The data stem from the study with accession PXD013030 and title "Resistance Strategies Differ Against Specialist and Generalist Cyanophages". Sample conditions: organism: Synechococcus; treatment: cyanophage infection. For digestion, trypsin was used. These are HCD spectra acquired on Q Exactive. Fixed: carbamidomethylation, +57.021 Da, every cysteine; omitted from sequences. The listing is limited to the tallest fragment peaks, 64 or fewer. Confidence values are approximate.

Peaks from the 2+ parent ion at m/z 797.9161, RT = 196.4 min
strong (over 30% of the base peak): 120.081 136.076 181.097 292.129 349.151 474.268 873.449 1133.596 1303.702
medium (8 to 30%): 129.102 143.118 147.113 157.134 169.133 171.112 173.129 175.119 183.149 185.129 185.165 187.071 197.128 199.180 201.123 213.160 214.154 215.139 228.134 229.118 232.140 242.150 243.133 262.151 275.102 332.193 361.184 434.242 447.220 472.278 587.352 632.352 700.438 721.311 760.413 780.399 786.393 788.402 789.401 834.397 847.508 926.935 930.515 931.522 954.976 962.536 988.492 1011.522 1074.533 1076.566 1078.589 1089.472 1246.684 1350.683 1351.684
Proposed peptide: YQGLGNDFLILEGR (99%)
PTMs: none
Elemental formula: C72H111N19O22
Error: +1.6 ppm
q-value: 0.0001
Order not fixed by the main ion series: Y1-Q2
Interpreted peaks:
120.08 → imm. F
136.08 → imm. Y
143.12 → int(GL-CO)
171.11 → int(GL)
175.12 → y1
187.07 → int(EG)
215.14 → int(LE-CO)
228.13 → int(GLG)
232.14 → y2
243.13 → int(LE)
275.10 → b2-NH3
292.13 → b2
349.15 → b3
361.18 → y3
474.27 → y4
587.35 → y5
700.44 → y6
789.40 → prec-NH3++
847.51 → y7
962.54 → y8
1076.57 → y9
1133.60 → y10
1246.68 → y11
1303.70 → y12